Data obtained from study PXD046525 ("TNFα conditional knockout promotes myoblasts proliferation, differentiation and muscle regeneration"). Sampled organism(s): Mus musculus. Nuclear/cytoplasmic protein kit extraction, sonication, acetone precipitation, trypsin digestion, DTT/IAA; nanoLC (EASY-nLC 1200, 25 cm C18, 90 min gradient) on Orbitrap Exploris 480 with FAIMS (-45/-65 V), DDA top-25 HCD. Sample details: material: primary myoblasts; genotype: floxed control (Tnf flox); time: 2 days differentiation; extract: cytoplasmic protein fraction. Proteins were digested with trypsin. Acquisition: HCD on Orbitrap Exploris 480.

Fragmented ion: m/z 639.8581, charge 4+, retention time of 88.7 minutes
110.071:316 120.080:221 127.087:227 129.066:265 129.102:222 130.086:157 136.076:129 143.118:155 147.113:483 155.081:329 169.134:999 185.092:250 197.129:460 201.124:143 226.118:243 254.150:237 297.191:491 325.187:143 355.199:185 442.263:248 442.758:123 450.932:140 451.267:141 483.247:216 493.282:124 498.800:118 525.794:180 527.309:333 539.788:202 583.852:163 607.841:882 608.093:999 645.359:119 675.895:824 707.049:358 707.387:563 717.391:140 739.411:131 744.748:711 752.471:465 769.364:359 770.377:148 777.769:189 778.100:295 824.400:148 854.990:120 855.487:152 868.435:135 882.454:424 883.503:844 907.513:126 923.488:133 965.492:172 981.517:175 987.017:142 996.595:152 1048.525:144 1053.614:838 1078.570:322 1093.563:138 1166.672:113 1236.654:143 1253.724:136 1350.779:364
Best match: AGPVLSVSHGMGIPSIGIMLHELIK 99%
Mods: none
Chemical formula: C115H194N30O31S2
Intensity explained: 76%
Bond coverage: 13 of 24
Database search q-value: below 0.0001
Protein's organism: Mus musculus
Stretches of unproven order: A1-G2, S6-H9, G10-I13, L20-I24
Identified fragments: y(1) (147.113) | y(6) (752.471) | y(7) (883.503) | y(7)++ (442.263) | y(8) (996.595) | y(8)++ (498.800) | y(9) (1053.614) | y(9)++ (527.309) | y(10)++ (583.852) | y(11) (1253.724) | y(12) (1350.779) | y(12)++ (675.895) | y(12)+++ (450.932) | y(16)++ (854.990) | y(20)+++ (707.049) | y(21)+++ (744.748) | y(22)+++ (777.769) | y(23)++++ (607.841) | b(2) (129.066) | b(3) (226.118) | b(4) (325.187) | y(1)-H2O (129.102) | y(1)-NH3 (130.086) | a(4) (297.191) | GP-CO internal (127.087) | GP internal (155.081) | PV-CO internal (169.134) | PS internal (185.092) | PV internal (197.129) | LS internal (201.124) | GPV internal (254.150) | GIPS internal (355.199) | imm(H) (110.071) | y(12)+++ M+1 (451.267) | y(23)++++ M+1 (608.093) | y(20)+++ M+1 (707.387) | y(22)+++ M+1 (778.100) | y(16)++ M+1 (855.487)